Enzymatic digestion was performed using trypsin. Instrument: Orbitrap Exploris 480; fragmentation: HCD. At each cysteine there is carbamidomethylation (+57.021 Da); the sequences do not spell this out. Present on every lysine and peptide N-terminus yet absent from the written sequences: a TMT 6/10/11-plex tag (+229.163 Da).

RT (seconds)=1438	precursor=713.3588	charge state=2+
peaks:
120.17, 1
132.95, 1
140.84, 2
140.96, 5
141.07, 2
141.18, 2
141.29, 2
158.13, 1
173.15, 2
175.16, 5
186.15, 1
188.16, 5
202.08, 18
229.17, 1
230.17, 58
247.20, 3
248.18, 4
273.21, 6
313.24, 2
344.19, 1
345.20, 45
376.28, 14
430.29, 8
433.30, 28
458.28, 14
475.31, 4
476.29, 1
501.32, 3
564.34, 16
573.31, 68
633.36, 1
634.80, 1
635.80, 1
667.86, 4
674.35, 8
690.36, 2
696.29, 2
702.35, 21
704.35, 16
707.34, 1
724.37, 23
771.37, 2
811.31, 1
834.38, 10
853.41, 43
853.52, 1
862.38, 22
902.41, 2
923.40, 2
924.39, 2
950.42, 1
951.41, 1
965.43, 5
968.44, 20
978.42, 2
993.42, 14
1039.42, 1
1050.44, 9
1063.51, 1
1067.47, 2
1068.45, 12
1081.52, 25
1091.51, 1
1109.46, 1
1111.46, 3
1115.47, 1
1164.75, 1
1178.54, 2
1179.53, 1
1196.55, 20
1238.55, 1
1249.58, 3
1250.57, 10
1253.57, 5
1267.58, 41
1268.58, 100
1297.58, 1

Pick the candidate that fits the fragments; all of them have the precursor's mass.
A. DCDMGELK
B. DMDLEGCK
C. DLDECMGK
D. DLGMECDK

Candidate C. Matches (b and y ions) = 4 for A, 5 for B, 14 for C and 6 for D.

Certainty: almost certain, 99%
Annotated peaks: 230.17 whole tag, 345.20 b_1+, 376.28 y_1+, 430.29 a_2+, 433.30 y_2+, 458.28 b_2+, 564.34 y_3+, 573.31 b_3+, 674.35 a_4+, 702.35 b_4+, 704.35 precursor-H2O++, 707.34 y_4-NH3+, 724.37 y_4+, 834.38 a_5+, 853.41 y_5+, 862.38 b_5+, 950.42 y_6-H2O+, 951.41 y_6-NH3+, 965.43 a_6+, 968.44 y_6+, 993.42 b_6+, 1050.44 b_7+, 1063.51 y_7-H2O+, 1081.52 y_7+